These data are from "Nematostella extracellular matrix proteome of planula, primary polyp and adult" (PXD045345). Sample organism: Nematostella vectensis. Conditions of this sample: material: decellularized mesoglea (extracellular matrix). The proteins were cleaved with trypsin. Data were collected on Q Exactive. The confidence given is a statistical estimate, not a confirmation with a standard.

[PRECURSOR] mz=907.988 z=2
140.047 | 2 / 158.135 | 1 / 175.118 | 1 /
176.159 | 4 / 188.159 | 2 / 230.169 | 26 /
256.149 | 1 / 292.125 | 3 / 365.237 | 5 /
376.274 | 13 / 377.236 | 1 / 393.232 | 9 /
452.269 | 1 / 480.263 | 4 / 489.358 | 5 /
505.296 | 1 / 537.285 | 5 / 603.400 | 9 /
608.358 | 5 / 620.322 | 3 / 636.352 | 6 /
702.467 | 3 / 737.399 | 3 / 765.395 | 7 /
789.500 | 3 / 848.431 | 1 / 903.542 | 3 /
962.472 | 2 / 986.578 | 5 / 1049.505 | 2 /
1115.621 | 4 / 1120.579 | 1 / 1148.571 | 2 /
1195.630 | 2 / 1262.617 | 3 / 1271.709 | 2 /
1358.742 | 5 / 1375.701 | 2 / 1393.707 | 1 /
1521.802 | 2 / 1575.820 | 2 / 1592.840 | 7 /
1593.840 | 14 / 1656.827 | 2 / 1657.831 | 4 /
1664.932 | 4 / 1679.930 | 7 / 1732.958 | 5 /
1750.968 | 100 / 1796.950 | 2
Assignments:
376.27 y1
489.36 y2
603.40 y3
702.47 y4
789.50 y5
903.54 y6
393.23 b1
480.26 b2
537.29 b3
636.35 b4
765.40 b5
986.58 y7-CH4SO
1115.62 y8-CH4SO
1271.71 y10-CH4SO
1358.74 y11-CH4SO
848.43 b6-CH4SO
962.47 b7-CH4SO
1049.51 b8-CH4SO
1148.57 b9-CH4SO
1262.62 b10-CH4SO
1375.70 b11-CH4SO
365.24 a1
608.36 a4
737.40 a5
230.17 whole tag
Match: [TMT6plex]-YSGVEM[Oxidation]NSVNLK[TMT6plex]
ID confidence: 99%
Alternatives: n/a
Modifications: a TMT 6/10/11-plex tag on the N-terminus, oxidation on M6 and a TMT 6/10/11-plex tag on K12 | Monoisotopic mass: 1813.9650 Da | Matched intensity: 43% | Cleavages seen: 11 of 11 | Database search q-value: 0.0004 | Source protein: Uncharacterized protein (NEMVEDRAFT_v1g207295, A7S5X4) | Neutral mass: 1813.961 Da